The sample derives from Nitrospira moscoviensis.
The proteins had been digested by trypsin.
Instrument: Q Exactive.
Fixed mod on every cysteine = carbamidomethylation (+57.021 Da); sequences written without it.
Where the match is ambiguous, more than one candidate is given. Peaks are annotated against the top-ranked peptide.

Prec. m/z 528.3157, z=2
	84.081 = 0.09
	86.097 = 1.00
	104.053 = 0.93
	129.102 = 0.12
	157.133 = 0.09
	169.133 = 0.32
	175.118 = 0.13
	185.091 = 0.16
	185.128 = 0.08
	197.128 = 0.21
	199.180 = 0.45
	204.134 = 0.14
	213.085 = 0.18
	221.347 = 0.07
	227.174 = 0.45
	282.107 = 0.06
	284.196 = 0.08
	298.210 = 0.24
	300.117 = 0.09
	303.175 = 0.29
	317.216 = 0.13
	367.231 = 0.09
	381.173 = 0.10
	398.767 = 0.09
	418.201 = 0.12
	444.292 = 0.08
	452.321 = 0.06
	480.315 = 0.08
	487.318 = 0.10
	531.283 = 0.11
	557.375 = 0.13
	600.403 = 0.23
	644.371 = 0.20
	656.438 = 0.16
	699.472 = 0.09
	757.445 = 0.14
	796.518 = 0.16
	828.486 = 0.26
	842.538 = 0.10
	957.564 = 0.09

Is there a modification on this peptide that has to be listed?
No, none.

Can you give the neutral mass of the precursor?
1054.617 Da, calculated as (m/z − 1.00728) × 2.

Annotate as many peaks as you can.
204.134 → y2
317.216 → y3
487.318 → y5
600.403 → y6
699.472 → y7
796.518 → y8
398.767 → y8^2
129.102 → y1-H2O
284.196 → int LGI
367.231 → int PVLG
480.315 → int PVLGI
84.081 → immonium K-NH3
86.097 → immonium L/I
104.053 → immonium M

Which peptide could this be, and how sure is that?
AGMPVLGILGK (prob. 0.99)
Probable second peptide in the scan: LLAILLDAGR [z=2] - y1 175.118, b2 227.174, b3 298.210, y3 303.175, y4 418.201, y5 531.283, y6 644.371, y8 828.486